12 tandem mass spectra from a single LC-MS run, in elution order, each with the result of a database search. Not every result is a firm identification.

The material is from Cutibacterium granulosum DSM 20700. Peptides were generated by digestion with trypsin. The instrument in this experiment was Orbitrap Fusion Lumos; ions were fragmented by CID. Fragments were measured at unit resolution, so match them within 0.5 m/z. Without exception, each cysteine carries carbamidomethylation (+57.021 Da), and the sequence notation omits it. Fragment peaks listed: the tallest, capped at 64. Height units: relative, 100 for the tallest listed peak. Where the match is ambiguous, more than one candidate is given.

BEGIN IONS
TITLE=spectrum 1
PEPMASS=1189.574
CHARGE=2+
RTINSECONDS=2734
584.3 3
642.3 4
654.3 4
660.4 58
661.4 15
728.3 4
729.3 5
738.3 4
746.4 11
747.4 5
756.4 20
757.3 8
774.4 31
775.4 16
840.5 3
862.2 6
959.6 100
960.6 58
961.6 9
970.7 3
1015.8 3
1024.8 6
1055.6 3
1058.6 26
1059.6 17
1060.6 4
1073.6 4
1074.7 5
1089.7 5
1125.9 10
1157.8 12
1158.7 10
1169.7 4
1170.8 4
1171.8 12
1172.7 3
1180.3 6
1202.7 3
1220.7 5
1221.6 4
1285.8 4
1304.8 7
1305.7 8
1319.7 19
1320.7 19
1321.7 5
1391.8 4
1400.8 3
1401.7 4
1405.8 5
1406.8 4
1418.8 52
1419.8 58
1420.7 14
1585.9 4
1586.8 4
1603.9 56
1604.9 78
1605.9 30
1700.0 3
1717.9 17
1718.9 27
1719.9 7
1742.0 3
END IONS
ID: AEEYGSHPTTFVVPSDGTVEVR with an M+1 precursor
Estimated confidence: 0.90
Close rivals: none
Annotated peaks: 660.4 -> y6, 959.6 -> y9 +PSD, 1058.6 -> y10 +V, 1157.8 -> y11 +V, 1304.8 -> y12 +F, 1405.8 -> y13 +T, 1603.9 -> y15 +PT, 1024.8 -> y19++, 774.4 -> b7, 1073.6 -> b10 +PTT, 1220.7 -> b11 +F, 1319.7 -> b12 +V, 1418.8 -> b13 +V, 1717.9 -> b16 +PSD, 1585.9 -> y15-H2O, 756.4 -> b7-H2O, 1055.6 -> b10-H2O, 1202.7 -> b11-H2O, 1400.8 -> b13-H2O, 1700.0 -> b16-H2O, 746.4 -> a7, 1180.3 -> precursor-H2O++, 661.4 -> y6 M+1, 757.3 -> b7-H2O M+1, 960.6 -> y9 M+1, 1059.6 -> y10 M+1, 1158.7 -> y11 M+1, 1221.6 -> b11 M+1, 1320.7 -> b12 M+1, 1406.8 -> y13 M+1, 1419.8 -> b13 M+1

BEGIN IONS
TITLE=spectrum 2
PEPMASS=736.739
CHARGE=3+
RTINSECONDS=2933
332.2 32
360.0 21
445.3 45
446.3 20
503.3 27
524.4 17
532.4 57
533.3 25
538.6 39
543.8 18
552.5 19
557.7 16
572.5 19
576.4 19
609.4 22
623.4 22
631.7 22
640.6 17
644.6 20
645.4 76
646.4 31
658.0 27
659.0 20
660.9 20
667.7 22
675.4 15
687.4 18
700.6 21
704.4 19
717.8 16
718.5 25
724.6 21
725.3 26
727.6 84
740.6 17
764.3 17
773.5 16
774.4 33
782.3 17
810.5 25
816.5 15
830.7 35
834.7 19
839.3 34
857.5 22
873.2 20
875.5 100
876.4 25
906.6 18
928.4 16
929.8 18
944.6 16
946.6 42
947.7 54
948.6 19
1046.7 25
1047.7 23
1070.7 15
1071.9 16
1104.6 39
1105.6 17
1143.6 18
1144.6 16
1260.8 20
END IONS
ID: ILMHQPLGGVGGTATEISINAK with an M+1 precursor
Estimated confidence: 0.90
Close rivals: none
Annotated peaks: 332.2 -> y3 +NAK, 445.3 -> y4 +I, 532.4 -> y5 +S, 645.4 -> y6 +I, 774.4 -> y7 +E, 875.5 -> y8 +T, 946.6 -> y9 +A, 1104.6 -> y11 +GT, 1260.8 -> y13 +VG, 623.4 -> b5, 947.7 -> b9, 1046.7 -> b10 +V, 552.5 -> b11++ +G, 631.7 -> b13++ +GT, 816.5 -> b7-NH3, 658.0 -> b14-H2O++, 873.2 -> b18-H2O++, 1143.6 -> y12-H2O or b12-NH3, 533.3 -> y5 M+1, 646.4 -> y6 M+1, 876.4 -> y8 M+1, 948.6 -> b9 M+1, 1105.6 -> y11 M+1

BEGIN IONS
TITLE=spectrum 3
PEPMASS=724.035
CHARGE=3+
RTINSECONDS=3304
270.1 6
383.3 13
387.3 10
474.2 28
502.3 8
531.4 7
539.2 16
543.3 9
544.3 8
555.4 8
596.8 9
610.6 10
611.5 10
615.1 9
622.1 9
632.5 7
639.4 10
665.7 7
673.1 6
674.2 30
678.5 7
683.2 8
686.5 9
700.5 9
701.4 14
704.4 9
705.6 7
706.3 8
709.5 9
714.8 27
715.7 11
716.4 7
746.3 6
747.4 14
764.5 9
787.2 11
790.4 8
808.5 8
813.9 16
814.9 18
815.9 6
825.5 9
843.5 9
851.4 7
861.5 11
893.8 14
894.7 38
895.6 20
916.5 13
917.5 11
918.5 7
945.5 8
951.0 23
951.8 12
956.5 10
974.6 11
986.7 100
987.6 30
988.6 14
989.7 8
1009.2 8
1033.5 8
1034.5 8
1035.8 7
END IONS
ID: not identified

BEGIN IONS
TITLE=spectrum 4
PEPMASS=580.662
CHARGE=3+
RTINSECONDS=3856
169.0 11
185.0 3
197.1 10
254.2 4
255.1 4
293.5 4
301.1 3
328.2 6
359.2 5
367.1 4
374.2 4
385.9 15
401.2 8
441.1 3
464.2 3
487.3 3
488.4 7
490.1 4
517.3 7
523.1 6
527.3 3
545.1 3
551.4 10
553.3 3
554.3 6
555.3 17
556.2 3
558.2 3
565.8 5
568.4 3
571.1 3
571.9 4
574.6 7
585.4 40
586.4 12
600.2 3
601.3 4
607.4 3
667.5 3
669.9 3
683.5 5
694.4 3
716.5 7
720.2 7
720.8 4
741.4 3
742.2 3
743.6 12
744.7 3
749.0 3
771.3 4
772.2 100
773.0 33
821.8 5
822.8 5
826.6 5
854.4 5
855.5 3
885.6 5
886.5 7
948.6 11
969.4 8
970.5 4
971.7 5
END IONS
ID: no peptide assigned

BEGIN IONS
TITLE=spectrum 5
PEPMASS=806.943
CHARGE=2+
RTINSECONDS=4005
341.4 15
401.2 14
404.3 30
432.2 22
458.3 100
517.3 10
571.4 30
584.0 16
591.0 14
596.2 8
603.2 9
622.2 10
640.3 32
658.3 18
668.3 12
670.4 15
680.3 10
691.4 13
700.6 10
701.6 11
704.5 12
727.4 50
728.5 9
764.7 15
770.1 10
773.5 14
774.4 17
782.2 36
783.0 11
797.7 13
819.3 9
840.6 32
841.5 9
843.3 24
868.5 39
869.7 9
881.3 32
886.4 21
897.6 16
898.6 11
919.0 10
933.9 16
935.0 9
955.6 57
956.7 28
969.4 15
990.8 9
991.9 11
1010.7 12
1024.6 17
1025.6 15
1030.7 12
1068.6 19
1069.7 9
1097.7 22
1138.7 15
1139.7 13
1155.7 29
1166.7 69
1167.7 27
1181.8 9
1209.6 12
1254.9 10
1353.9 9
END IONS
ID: ATSVDALDLPLIAEGK
Estimated confidence: 0.99
Close rivals: none
Annotated peaks: 404.3 -> y4, 517.3 -> y5 +I, 727.4 -> y7 +PL, 840.6 -> y8 +L, 955.6 -> y9 +D, 1068.6 -> y10 +L, 1254.9 -> y12 +DA, 1353.9 -> y13 +V, 658.3 -> b7, 773.5 -> b8 +D, 886.4 -> b9 +L, 1209.6 -> b12 +PLI, 640.3 -> b7-H2O, 868.5 -> b9-H2O, 728.5 -> y7 M+1, 841.5 -> y8 M+1, 956.7 -> y9 M+1, 1069.7 -> y10 M+1

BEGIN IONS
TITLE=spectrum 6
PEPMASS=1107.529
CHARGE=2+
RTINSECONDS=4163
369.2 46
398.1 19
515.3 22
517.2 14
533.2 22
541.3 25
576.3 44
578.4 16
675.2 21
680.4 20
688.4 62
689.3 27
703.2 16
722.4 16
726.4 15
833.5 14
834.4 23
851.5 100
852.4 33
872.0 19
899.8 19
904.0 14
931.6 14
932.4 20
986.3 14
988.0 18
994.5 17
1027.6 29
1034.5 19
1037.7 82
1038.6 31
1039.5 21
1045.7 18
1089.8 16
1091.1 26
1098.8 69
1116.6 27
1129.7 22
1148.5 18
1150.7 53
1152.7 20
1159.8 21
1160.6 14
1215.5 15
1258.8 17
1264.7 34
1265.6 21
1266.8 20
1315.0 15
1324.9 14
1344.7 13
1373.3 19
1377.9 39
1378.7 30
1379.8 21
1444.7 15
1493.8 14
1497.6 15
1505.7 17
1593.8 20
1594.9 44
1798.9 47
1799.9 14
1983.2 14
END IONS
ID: no confident match

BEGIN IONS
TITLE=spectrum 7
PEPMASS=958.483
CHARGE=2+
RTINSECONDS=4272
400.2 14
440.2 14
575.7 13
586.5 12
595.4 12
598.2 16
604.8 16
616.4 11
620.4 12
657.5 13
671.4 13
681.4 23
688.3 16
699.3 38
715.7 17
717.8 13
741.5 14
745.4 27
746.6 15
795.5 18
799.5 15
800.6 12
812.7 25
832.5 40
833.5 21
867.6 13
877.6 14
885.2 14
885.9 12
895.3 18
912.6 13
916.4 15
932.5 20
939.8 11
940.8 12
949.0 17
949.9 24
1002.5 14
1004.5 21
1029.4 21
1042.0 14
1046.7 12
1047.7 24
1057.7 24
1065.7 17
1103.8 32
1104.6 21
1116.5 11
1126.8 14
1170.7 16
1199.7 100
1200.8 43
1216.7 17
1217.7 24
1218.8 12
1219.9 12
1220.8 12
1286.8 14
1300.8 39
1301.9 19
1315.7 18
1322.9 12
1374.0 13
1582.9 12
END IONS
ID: AGEGLGMTPAQVALCWVR
Estimated confidence: 0.50
Close rivals: none
Annotated peaks: 620.4 -> y4, 1199.7 -> y10, 1300.8 -> y11 +T, 616.4 -> b7, 598.2 -> b7-H2O, 699.3 -> b8-H2O, 400.2 -> a5, 1200.8 -> y10 M+1, 1301.9 -> y11 M+1

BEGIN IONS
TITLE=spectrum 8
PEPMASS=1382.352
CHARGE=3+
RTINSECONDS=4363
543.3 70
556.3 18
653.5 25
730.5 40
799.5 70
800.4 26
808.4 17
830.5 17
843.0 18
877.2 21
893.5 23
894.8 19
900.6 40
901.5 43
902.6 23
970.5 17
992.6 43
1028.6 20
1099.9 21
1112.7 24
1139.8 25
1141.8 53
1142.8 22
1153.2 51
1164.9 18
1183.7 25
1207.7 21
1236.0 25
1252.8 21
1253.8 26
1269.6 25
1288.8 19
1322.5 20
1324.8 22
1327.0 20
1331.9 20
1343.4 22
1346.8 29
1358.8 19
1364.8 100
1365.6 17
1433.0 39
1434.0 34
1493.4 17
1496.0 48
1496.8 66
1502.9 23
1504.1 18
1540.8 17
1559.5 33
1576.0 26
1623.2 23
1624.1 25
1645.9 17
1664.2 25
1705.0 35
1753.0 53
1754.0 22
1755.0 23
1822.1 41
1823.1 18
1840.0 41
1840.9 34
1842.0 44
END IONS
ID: no confident match

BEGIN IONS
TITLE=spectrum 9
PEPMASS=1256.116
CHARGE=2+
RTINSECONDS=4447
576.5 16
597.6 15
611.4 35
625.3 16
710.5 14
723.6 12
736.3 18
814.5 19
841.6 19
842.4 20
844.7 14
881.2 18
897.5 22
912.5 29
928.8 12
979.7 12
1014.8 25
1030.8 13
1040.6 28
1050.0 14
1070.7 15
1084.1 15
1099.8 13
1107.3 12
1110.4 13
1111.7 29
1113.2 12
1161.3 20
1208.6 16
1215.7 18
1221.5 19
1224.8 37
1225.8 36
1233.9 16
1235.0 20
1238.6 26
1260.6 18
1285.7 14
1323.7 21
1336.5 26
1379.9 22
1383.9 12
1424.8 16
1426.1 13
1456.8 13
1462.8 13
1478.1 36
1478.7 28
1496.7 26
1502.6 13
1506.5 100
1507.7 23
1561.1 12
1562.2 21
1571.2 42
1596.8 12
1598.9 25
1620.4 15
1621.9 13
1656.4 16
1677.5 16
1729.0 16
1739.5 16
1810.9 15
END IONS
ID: unidentified

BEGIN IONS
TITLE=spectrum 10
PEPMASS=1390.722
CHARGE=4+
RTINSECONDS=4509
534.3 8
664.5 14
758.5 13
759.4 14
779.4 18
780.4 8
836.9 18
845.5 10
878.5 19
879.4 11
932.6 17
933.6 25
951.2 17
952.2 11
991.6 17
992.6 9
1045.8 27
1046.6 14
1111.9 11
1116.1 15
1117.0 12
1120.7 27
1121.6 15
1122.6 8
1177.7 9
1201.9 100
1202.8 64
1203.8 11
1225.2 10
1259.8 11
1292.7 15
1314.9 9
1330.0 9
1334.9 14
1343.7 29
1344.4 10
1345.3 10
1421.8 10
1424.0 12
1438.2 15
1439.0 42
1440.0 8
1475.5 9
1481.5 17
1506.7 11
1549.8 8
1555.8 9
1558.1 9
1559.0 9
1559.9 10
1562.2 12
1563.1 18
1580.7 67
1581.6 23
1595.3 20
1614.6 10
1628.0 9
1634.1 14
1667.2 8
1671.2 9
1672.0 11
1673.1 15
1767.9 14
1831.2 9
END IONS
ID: none found

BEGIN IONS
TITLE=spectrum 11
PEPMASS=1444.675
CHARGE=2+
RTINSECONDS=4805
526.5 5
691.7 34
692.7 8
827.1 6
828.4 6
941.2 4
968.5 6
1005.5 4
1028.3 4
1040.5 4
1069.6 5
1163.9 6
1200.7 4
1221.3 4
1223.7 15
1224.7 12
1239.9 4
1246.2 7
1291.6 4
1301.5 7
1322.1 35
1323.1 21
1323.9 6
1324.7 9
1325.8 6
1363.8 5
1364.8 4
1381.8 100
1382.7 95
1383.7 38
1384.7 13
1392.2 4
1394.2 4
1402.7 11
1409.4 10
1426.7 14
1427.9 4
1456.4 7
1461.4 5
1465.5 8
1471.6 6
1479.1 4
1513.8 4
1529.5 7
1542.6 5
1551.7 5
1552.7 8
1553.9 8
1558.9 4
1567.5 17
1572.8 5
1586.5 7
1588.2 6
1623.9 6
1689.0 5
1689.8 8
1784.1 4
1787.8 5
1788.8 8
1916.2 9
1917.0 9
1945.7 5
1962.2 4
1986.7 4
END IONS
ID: unassigned

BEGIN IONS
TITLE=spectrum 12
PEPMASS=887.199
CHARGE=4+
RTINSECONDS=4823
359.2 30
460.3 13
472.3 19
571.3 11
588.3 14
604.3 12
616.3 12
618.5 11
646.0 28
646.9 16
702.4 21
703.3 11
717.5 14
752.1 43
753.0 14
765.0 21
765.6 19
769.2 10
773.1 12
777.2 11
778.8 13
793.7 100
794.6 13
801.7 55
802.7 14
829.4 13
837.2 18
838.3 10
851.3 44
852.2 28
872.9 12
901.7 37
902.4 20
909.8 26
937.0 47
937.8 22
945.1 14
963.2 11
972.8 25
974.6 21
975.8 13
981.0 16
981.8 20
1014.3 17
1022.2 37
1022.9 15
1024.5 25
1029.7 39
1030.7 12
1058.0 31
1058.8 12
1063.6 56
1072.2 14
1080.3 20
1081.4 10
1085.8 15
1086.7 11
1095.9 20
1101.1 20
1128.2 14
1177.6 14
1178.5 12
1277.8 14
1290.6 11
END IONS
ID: NMITGAAQM[Oxidation]DGAILVVAATDGPMPQTHEHVLLAR with an M+1 precursor
Estimated confidence: 0.90
Close rivals: none
Annotated peaks: 472.3 -> y4, 974.6 -> y8, 765.0 -> y13++, 793.7 -> y14++ +G, 851.3 -> y15++ +D, 901.7 -> y16++ +T, 937.0 -> y17++ +A, 972.8 -> y18++ +A, 1022.2 -> y19++ +V, 1128.2 -> y21++ +LV, 1029.7 -> y30+++, 460.3 -> b4, 588.3 -> b6 +GA, 1177.6 -> b12, 1290.6 -> b13 +I, 837.2 -> b17++, 1058.0 -> b22++, 359.2 -> y3 or b3, 571.3 -> y5 or b6-NH3, 975.8 -> y8 M+1, 1178.5 -> b12 M+1